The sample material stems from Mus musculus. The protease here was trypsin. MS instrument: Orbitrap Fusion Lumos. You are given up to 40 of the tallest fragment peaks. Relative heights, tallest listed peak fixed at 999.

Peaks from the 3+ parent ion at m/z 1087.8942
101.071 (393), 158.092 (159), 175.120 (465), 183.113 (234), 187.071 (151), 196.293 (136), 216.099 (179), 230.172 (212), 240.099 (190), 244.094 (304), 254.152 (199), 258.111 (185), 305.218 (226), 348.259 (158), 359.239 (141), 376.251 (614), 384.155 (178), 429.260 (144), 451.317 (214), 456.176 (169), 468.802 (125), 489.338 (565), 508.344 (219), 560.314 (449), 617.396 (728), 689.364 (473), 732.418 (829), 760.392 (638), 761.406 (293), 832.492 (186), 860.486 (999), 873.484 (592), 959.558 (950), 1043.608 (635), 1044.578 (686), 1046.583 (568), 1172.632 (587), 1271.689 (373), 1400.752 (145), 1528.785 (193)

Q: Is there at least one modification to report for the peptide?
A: Yes, list a TMTpro tag on the N-terminus.

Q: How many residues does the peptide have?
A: Length: 28 residues.

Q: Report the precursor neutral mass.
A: 3260.661 Da, from (m/z − 1.00728) × 3.

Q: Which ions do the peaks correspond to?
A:
860.486,b5
959.558,b6
732.418,b4
617.396,b3
760.392,y7
376.251,b1
873.484,y8
1172.632,y11
1046.583,b7
489.338,b2
689.364,y6
175.120,y1
560.314,y5
101.071,Imm-Q
1271.689,y12
244.094,internal QD
305.218,cleaved tag
1528.785,y14
240.099,internal QE-H2O
832.492,a5
258.111,internal QE
216.099,internal SQ
158.092,y1-NH3
348.259,a1
187.071,internal AD
359.239,y3

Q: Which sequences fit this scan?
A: (tmtpro)-ALQDQVSSQSADAQEQVEGLLAENSALR (0.99)

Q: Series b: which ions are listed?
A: b1, b2, b3, b4, b5, b6 and b7.

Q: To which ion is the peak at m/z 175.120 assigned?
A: Ion: y1. m/z: 175.120. Corresponds to the last residue (R), charge 1+.